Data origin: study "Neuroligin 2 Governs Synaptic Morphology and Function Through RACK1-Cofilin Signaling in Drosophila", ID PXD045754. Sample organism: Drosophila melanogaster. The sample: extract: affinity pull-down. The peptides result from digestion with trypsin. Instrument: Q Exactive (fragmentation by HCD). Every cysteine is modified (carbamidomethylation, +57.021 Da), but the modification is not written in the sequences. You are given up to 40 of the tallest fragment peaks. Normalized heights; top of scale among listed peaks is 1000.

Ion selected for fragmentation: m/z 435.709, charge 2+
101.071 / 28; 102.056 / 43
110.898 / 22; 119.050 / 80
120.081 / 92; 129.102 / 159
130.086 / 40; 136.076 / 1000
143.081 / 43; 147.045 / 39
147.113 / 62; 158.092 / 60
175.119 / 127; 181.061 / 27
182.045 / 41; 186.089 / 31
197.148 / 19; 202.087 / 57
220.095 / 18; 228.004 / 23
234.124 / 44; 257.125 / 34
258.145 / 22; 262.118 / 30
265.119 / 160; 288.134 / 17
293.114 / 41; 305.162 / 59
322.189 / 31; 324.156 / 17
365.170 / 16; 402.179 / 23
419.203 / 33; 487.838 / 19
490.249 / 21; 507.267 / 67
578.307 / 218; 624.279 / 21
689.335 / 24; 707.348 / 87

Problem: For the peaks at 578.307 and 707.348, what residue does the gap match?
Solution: The gap amounts to 129.041; the matching residue is glutamate (E) at residue mass 129.043.

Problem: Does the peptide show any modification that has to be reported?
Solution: No, none.

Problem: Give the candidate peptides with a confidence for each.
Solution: YEAANFR [almost certain, 99%]

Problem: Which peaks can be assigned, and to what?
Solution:
136.076  imm. Y
578.307  y5
265.119  a2
175.119  y1
120.081  imm. F
707.348  y6
507.267  y4
158.092  y1-NH3
305.162  y2-NH3
234.124  int(NF-CO)
143.081  int(AA)
102.056  imm. E
293.114  b2
257.125  int(AAN)
419.203  y3-NH3
186.089  int(AN)
322.189  y2
262.118  int(NF)
689.335  y6-H2O

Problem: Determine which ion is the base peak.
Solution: What appears at m/z 136.076 is imm. Y, namely the immonium ion of tyrosine.